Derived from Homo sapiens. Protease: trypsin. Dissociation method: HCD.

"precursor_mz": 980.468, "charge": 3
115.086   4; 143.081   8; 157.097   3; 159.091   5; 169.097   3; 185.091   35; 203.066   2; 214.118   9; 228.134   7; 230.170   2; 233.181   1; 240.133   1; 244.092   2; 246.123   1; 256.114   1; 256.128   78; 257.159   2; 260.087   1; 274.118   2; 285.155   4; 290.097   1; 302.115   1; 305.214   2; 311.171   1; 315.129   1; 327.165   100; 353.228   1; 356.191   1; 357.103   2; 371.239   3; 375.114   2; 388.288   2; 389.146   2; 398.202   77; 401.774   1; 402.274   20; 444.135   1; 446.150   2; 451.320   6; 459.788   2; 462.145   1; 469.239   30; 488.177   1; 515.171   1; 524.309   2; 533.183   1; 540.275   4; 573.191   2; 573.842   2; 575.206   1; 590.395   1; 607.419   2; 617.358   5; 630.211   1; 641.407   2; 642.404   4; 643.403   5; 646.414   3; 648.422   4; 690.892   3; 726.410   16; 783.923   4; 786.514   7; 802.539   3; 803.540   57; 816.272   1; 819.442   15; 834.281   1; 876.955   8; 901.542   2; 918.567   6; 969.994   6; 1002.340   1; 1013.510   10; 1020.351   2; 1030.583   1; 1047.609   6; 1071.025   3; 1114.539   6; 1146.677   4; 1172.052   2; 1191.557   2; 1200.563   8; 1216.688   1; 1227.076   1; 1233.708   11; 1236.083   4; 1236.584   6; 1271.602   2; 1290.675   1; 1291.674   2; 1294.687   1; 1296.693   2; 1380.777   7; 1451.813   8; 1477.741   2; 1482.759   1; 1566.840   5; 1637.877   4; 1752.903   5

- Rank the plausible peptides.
  1. [Acetyl]-AAAAAAAGDSDSWDADAFSVEDPVRK[TMTpro] [0.99]

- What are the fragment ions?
  y1 (451.320), y2 (607.419), y4 (803.540), y4²⁺ (402.274), y5 (918.567), y5²⁺ (459.788), y6 (1047.609), y6²⁺ (524.309), y7 (1146.677), y7²⁺ (573.842), y8 (1233.708), y8²⁺ (617.358), y9 (1380.777), y9²⁺ (690.892), y10 (1451.813), y10²⁺ (726.410), y11 (1566.840), y11²⁺ (783.923), y12 (1637.877), y12²⁺ (819.442), y13 (1752.903), y13²⁺ (876.955), y14²⁺ (969.994), y15²⁺ (1013.510), y16²⁺ (1071.025), y17²⁺ (1114.539), y18²⁺ (1172.052), y19²⁺ (1200.563), y20²⁺ (1236.083), y21²⁺ (1271.602), b2 (185.091), b3 (256.128), b4 (327.165), b5 (398.202), b6 (469.239), b7 (540.275), y2-NH3 (590.395), y4-NH3 (786.514), y5-NH3 (901.542), y6-NH3 (1030.583), y8-NH3 (1216.688), y19-H2O²⁺ (1191.557), y20-H2O²⁺ (1227.076), a2 (157.097), a3 (228.134), int AA-CO (115.086), int AA (143.081), int DS (203.066), int AAA (214.118), int AGD (244.092), int SW-CO (246.123), int GDS (260.087), int SW (274.118), int AAAA (285.155), int SDS (290.097), int AAGD (315.129), int PVR (353.228), int GDSD (375.114), int DSW (389.146), int WDAD (488.177), imm(W) (159.091), tag ion (305.214), y20²⁺ 13C (1236.584)

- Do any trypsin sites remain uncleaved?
  After R25; 1 in total.

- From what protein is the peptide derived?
  Eukaryotic translation initiation factor 3 subunit J (EIF3J, O75822), residues 2 to 27.

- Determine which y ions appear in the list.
  y1, y2, y4, y5, y6, y7, y8, y9, y10, y11, y12, y13, y14, y15, y16, y17, y18, y19, y20 and y21.

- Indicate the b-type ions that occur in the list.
  b2, b3, b4, b5, b6 and b7.